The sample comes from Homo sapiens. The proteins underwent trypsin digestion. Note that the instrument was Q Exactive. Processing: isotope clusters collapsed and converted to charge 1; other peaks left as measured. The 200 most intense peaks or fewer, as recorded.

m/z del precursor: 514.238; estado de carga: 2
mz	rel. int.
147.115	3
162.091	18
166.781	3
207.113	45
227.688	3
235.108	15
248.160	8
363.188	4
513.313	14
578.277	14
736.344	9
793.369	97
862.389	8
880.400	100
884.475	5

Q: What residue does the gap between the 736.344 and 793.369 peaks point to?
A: The residue mass of glycine (G) is 57.021, which matches the gap of 57.025.

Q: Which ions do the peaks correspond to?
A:
147.115 y1
207.113 a2
235.108 b2
248.160 y2
363.188 y3
578.277 y5
736.344 y7
793.369 y8
862.389 y9-H2O
880.400 y9

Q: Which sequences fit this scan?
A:
  FSGGTSQDTK: very high

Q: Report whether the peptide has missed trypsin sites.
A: No.

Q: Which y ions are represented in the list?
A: y1, y2, y3, y5, y7, y8 and y9.

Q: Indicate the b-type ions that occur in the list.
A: b2.